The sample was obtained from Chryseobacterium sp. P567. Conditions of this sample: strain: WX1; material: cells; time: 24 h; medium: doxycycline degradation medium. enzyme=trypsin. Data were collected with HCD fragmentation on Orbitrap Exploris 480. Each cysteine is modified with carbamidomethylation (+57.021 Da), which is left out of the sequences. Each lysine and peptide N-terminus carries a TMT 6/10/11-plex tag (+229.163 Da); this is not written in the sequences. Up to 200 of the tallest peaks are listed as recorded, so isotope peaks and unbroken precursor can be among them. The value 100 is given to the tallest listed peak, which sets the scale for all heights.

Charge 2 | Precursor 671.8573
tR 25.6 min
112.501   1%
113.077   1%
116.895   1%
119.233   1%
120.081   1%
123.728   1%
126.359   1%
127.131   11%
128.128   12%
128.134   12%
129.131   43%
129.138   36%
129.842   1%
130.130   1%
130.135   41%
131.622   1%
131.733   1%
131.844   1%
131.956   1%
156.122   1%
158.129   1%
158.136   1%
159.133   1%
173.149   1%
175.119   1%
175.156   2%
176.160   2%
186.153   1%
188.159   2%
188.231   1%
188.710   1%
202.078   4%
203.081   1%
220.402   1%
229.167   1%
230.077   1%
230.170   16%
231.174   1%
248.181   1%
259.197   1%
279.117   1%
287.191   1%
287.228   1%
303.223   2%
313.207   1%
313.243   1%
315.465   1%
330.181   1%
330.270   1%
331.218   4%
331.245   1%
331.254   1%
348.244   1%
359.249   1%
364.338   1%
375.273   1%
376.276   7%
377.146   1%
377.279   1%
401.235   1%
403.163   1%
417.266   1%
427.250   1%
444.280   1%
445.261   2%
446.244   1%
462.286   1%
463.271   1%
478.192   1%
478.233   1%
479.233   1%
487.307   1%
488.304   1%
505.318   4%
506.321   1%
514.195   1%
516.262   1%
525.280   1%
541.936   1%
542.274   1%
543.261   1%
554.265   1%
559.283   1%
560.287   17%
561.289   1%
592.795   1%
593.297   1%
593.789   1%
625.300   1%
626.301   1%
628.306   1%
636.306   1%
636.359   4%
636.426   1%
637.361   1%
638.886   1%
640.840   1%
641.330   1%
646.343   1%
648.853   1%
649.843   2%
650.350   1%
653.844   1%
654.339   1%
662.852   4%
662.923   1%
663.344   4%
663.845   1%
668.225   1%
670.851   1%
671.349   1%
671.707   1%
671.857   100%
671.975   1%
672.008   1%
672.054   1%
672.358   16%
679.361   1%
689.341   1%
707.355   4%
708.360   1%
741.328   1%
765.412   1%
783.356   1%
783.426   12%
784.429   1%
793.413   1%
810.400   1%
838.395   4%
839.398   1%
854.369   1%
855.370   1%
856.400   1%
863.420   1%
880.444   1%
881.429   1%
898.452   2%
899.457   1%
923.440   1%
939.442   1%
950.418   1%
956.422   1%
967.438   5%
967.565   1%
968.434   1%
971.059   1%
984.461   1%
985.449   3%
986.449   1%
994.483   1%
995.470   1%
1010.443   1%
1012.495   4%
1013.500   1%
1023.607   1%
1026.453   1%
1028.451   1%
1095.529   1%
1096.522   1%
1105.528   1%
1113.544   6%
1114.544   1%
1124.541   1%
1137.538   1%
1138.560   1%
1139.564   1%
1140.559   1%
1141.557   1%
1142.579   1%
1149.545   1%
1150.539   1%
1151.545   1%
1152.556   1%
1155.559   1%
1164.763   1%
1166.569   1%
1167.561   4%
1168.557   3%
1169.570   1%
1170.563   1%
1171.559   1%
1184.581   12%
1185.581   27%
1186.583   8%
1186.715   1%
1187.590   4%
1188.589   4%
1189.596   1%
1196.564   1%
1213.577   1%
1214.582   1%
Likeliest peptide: TNDFMEK
How sure: confident, 99%
Elemental formula: C53[13C]8H97N11[15N]2O18S
Calculated mass: 1341.7004 Da
Error: -0.3 ppm
Explained intensity: 73%
Bonds covered: 6 of 6
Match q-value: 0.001
Measured neutral mass: 1341.700 Da
Residues whose order the peaks leave open: none
Fragment assignments:
120.081 immonium F
127.131 tag reporter
128.128 tag reporter
128.134 tag reporter
129.131 tag reporter
129.138 tag reporter
130.130 tag reporter
130.135 tag reporter
230.077 int(ND)
230.170 intact tag
231.174 intact tag isotope
279.117 int(FM)
303.223 a(1)
331.218 b(1)
359.249 y(1)-NH3
376.276 y(1)
377.146 int(NDF)
377.279 y(1) isotope
417.266 a(2)
427.250 b(2)-H2O
445.261 b(2)
487.307 y(2)-H2O
505.318 y(2)
506.321 y(2) isotope
542.274 b(3)-H2O
543.261 b(3)-NH3
560.287 b(3)
561.289 b(3) isotope
636.359 y(3)
637.361 y(3) isotope
662.852 prec-H2O(2+)
663.344 prec-NH3(2+)
663.845 prec-NH3(2+) isotope
671.857 prec(2+)
679.361 a(4)
689.341 b(4)-H2O
707.355 b(4)
708.360 b(4) isotope
765.412 y(4)-H2O
783.426 y(4)
784.429 y(4) isotope
810.400 a(5)
838.395 b(5)
839.398 b(5) isotope
880.444 y(5)-H2O
881.429 y(5)-NH3
898.452 y(5)
899.457 y(5) isotope
939.442 a(6)
950.418 b(6)-NH3
967.438 b(6)
968.434 b(6) isotope
994.483 y(6)-H2O
995.470 y(6)-NH3
1012.495 y(6)
1013.500 y(6) isotope